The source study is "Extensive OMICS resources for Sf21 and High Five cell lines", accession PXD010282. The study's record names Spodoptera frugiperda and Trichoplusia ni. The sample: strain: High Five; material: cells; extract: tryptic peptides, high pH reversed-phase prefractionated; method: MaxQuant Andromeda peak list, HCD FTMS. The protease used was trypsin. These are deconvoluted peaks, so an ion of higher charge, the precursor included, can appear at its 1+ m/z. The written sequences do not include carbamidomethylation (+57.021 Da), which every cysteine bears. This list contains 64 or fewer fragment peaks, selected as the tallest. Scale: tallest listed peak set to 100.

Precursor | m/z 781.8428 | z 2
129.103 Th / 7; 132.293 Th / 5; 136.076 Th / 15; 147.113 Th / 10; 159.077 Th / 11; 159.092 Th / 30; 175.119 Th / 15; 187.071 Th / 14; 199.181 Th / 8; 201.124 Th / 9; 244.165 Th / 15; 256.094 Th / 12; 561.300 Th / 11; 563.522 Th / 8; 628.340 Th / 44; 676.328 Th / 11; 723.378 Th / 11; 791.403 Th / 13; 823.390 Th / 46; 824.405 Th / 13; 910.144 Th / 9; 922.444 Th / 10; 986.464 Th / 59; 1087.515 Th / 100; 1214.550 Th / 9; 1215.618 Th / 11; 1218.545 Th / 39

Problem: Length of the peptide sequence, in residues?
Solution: The peptide is 14 residues long.

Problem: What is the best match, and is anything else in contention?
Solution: GESAMTYFDDIGTR
How sure: very strong, 99%
Next best: n/a

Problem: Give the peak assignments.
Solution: 1087.515 -> y(9) | 986.464 -> y(8) | 823.390 -> y(7) | 1218.545 -> y(10) | 136.076 -> Imm-Y | 175.119 -> y(1) | 187.071 -> b(2) | 256.094 -> b(3)-H2O | 676.328 -> y(6) | 159.077 -> a(2) | 561.300 -> y(5)

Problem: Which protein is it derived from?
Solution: Integrin alpha-PS1 isoform X1 (LOC118268865, A0A9R0D4A8, Spodoptera frugiperda), residues 807 to 820; it is shared, with other genes numbering 2.